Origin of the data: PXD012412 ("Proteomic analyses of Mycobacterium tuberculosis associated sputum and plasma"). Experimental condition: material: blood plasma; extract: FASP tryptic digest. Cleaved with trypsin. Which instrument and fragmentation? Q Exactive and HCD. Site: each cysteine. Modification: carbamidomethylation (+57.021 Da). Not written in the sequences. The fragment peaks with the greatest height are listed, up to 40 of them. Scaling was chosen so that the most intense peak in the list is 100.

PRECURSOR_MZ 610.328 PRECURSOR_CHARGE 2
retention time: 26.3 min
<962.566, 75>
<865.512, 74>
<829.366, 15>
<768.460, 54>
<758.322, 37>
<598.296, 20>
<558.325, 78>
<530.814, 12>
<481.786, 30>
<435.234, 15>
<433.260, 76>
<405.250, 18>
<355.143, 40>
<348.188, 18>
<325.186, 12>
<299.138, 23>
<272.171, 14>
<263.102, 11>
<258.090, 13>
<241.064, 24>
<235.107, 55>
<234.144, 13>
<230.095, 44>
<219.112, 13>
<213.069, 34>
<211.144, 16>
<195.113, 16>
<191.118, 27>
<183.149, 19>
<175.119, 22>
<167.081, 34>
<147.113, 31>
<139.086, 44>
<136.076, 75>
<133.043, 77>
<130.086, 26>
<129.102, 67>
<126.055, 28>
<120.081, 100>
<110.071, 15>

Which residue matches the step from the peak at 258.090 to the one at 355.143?
A difference of 97.053 is observed; it matches proline (P), residue mass 97.053.

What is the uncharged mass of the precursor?
Using (m/z − 1.00728) × 2, the mass is 1218.641 Da.

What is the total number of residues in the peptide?
The peptide is 11 residues long.

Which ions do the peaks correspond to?
147.113 -> y1 +K | 234.144 -> y2 +S | 348.188 -> y3 +N | 558.325 -> y5 +PI | 768.460 -> y7 +PL | 865.512 -> y8 +P | 433.260 -> y8 2+ | 962.566 -> y9 +P | 481.786 -> y9 2+ | 258.090 -> b2 +CP | 355.143 -> b3 +P | 129.102 -> y1-H2O | 130.086 -> y1-NH3 | 133.043 -> a1 | 230.095 -> a2 | 183.149 -> PL-CO internal | 195.113 -> PP internal | 211.144 -> PL internal | 325.186 -> PIN internal | 405.250 -> PPPL internal

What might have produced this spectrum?
CPPPPLPINSK, very strong

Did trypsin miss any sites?
None.

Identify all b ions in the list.
b2 and b3.

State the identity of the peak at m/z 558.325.
m/z 558.325 corresponds to y5, i.e. the last 5 residues (PINSK), charge 1+.